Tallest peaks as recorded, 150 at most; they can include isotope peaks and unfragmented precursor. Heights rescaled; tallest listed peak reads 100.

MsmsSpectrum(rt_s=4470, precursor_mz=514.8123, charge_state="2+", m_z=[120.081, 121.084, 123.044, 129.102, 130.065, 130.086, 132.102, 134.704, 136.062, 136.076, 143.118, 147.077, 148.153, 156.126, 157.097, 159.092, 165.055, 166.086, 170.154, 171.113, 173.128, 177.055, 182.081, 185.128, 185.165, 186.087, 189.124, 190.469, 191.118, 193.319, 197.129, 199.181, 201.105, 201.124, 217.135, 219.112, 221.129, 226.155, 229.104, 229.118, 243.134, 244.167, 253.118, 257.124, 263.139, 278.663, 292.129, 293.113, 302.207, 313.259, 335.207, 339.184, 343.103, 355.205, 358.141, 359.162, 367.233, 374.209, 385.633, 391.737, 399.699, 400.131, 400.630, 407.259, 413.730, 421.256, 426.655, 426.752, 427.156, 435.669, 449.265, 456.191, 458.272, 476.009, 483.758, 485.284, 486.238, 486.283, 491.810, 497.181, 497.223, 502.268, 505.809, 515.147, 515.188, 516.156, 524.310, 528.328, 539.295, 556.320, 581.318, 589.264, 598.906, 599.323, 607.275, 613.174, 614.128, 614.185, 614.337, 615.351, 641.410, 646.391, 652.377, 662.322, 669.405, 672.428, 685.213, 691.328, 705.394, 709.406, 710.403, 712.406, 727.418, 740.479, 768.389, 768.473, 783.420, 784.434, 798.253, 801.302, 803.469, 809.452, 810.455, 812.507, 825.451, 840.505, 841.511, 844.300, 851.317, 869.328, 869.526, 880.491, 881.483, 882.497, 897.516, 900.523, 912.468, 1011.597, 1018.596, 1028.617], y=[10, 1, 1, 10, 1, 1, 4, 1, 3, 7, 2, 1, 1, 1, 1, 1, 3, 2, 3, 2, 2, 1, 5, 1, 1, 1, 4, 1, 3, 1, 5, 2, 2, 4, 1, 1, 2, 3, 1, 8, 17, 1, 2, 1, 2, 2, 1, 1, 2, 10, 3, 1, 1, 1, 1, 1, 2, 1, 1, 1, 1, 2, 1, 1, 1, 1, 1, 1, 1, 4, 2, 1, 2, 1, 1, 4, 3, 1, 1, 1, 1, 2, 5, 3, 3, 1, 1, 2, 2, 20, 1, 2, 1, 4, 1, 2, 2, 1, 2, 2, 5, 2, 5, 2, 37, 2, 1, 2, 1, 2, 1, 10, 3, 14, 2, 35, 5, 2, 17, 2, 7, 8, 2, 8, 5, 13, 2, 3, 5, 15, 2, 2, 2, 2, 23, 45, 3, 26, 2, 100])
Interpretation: KPMEKLLGL (99%)
Theoretical neutral mass: 1027.6100 Da
From protein: Small ribosomal subunit protein bS16m (MRPS16, Q9Y3D3)
Species: Homo sapiens
Peak labels: 1028.617 prec; 900.523 y8; 897.516 b8; 840.505 b7; 712.406 internal-PMEKLL; 812.507 a7; 803.469 y7; 505.809 prec-H2O++; 132.102 y1; 189.124 y2; 599.323 internal-PMEKL; 727.418 b6; 486.238 b4; 226.155 b2; 449.265 b8++; 672.428 y6; 709.406 b6-H2O; 880.491 b8-NH3; 614.337 b5; 171.113 y2-H2O; 841.511 b7 isotope; 869.526 a8; 302.207 y3; 502.268 internal-MEKL; 339.184 b3-H2O; 358.141 internal-PME; 355.205 b6-H2O++; 710.403 b6-H2O isotope

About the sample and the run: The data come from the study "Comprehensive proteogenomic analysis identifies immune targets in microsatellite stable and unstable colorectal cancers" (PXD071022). Biological source: Homo sapiens. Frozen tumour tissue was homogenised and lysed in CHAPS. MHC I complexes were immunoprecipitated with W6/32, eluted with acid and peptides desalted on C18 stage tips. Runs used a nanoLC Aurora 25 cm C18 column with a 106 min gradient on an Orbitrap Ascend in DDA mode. Experimental condition: material: primary tumor tissue (colon); clinical group: colorectal adenocarcinoma; extract: HLA class I peptides (W6/32 immunoprecipitation). The workflow contained no protease digestion step. Analysis was carried out on Orbitrap Ascend.